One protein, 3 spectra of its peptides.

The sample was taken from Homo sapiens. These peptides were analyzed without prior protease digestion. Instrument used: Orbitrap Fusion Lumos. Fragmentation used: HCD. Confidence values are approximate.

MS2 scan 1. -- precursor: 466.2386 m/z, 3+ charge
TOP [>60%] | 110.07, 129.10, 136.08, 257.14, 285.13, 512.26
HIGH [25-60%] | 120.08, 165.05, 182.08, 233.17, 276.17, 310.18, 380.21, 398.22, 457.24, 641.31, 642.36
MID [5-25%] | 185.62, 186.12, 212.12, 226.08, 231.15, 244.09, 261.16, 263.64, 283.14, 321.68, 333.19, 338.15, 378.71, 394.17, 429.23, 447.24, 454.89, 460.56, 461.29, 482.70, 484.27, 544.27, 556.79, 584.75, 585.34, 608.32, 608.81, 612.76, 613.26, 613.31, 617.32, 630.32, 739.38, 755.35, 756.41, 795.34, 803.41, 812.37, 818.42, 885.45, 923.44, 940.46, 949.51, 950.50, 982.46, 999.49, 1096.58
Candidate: HFLNENGKFKY
Confidence in the match: 0.99
Fragment assignments: 285.13 b2; 110.07 imm(H); 136.08 imm(Y); 512.26 b4; 257.14 a2; 182.08 y1; 641.31 b5; 642.36 y5; 276.17 int KF; 380.21 b3-18; 398.22 b3; 120.08 imm(F); 457.24 y3; 310.18 y2; 233.17 int FL-28; 460.56 precursor-17(3+); 999.49 y8; 756.41 y6; 186.12 int GK; 461.29 int GKFK; 585.34 y4; 608.81 b10(2+) 13C; 608.32 b10(2+); 812.37 b7; 447.24 int NGKF; 885.45 y7; 321.68 y5(2+); 261.16 int FL; 613.31 a5; 484.27 a4; 333.19 int GKF; 940.46 b8; 795.34 b7-17; 544.27 b9(2+); 982.46 y8-17; 244.09 int NE; 556.79 y9(2+); 739.38 y6-17; 755.35 b6; 378.71 y6(2+); 630.32 y10(2+); 226.08 int NE-18; 923.44 b8-17

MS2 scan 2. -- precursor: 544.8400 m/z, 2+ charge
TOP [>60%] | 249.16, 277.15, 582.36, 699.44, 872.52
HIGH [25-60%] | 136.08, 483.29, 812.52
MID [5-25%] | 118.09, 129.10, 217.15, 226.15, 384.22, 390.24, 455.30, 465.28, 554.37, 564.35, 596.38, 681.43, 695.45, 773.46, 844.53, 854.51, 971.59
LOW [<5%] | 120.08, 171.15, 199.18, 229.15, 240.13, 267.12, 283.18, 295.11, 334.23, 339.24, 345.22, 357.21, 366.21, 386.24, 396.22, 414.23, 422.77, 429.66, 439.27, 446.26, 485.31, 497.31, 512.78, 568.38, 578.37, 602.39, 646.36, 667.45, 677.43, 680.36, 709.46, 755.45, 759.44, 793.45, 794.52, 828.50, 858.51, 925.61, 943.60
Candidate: YLIPKGTVVV
Confidence in the match: 0.99
Fragment assignments: 699.44 y7; 277.15 b2; 249.16 a2; 582.36 int PKGTVV; 872.52 b8; 483.29 int PKGTV; 812.52 y8; 136.08 imm(Y); 217.15 y2; 118.09 y1; 854.51 b8-18; 773.46 b7; 971.59 b9; 226.15 int PK; 390.24 b3; 384.22 int PKGT; 681.43 y7-18; 844.53 a8; 925.61 y9; 602.39 y6; 755.45 b7-18; 357.21 int GTVV; 794.52 y8-18; 386.24 int KGTV; 943.60 a9; 339.24 int IPK; 283.18 int PKG

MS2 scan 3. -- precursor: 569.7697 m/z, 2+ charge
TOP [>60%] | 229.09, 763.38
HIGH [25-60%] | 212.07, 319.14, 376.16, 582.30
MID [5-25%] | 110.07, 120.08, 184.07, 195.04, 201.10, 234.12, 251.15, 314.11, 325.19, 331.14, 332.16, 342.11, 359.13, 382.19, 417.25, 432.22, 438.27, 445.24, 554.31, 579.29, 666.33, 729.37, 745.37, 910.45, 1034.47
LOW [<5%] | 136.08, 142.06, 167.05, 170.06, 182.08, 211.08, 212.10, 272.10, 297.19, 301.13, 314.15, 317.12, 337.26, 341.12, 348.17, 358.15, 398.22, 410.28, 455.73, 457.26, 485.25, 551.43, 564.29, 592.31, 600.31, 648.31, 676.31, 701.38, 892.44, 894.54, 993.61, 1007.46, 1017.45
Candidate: NNFPSFLHY
Confidence in the match: 0.99
Fragment assignments: 763.38 y6; 229.09 b2; 319.14 y2; 212.07 b2-17; 376.16 b3; 582.30 int PSFLH; 910.45 y7; 666.33 y5; 120.08 imm(F); 382.19 y6(2+); 359.13 b3-17; 432.22 y3; 110.07 imm(H); 745.37 y6-18; 332.16 int FPS; 201.10 a2; 445.24 int PSFL; 579.29 y4; 251.15 int LH; 485.25 int SFLH; 314.15 int FPS-18; 301.13 y2-18; 455.73 y7(2+); 892.44 y7-18; 398.22 int FLH; 211.08 b2-18; 358.15 b3-18; 1007.46 y8-17; 648.31 y5-18; 136.08 imm(Y); 348.17 a3; 182.08 y1

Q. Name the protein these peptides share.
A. Cytochrome P450 2E1 (CYP2E1, P05181).

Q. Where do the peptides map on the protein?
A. NNFPSFLHY (219-227), YLIPKGTVVV (381-390), HFLNENGKFKY (413-423).

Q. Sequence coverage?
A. Residue count: 30 covered of 493 total (6%).